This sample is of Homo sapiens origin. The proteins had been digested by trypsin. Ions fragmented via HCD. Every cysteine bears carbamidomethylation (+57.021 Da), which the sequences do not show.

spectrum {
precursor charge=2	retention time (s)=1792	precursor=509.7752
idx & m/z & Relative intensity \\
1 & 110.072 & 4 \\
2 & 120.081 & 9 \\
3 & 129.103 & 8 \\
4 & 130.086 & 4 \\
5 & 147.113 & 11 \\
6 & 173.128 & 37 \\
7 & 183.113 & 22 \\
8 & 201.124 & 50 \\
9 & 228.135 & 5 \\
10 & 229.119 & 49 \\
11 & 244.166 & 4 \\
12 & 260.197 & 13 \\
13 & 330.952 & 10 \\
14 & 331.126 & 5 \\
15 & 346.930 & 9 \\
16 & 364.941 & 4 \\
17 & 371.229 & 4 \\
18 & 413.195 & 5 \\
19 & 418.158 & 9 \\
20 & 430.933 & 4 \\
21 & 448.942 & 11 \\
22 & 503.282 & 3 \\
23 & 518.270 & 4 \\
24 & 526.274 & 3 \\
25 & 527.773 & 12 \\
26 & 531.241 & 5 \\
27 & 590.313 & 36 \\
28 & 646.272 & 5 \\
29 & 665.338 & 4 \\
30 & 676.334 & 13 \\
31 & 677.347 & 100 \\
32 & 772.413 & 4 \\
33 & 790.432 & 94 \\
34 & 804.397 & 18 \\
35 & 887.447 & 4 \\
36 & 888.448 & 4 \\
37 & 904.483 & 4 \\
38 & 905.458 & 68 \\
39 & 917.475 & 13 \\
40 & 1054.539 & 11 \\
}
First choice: LN[+0.9840]LSSNELK (confident, 99%)
PTMs: deamidation on N2
Elemental formula: C43H75N11O17
Explained intensity: 68%
From protein: Leucine-rich repeat-containing protein 40 (LRRC40, Q9H9A6)
Location: 202-210
Measured neutral mass: 1017.536 Da
Order taken from the database: N6-E7
Matched peaks: 129.10: y1-H2O, 130.09: y1-NH3, 147.11: y1, 201.12: a2, 229.12: b2, 260.20: y2, 331.13: internal SNE, 371.23: y3-H2O, 418.16: internal SSNE, 503.28: y4, 590.31: y5, 677.35: y6, 772.41: y7-H2O, 790.43: y7, 887.45: y8-H2O, 888.45: y8-H2O 13C, 905.46: y8